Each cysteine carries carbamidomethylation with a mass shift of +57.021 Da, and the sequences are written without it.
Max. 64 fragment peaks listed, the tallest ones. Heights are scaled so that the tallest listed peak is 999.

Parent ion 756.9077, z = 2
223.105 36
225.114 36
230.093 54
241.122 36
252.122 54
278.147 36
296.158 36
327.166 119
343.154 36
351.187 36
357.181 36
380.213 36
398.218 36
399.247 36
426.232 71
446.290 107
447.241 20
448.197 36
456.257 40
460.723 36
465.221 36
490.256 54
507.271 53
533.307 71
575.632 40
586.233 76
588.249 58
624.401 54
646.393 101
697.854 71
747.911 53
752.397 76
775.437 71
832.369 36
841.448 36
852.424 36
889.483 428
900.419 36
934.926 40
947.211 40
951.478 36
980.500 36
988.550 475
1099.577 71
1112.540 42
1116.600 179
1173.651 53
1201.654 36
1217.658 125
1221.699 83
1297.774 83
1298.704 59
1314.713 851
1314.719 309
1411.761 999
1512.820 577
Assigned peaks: {"y13": 1411.761, "y12": 1314.713, "p": 1512.820, "y9": 988.550, "y8": 889.483, "y10": 1116.600, "y11": 1217.658, "int. PTQ": 327.166, "y6": 646.393, "y5": 533.307, "y7": 775.437, "y10-NH3": 1099.577, "p-H2O^2": 747.911, "b3-H2O": 278.147, "b3": 296.158, "int. NEI": 357.181, "b9": 980.500}
Proposed peptide: TPPTQVNEISGTIR 0.99
Modified residues: none; Formula: C64H109N19O23; Error: +4.3 ppm; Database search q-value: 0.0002; Stretches of unproven order: S10-R14

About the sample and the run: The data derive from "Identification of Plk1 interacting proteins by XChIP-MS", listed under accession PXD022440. This one is from Xenopus laevis. Sample details: material: chromatin immunoprecipitate from sperm nuclei replicated in egg extract; extract: formaldehyde cross-linked chromatin immunoprecipitation, in-gel tryptic digest. Cleaved with trypsin. Source instrument: TripleTOF 4600.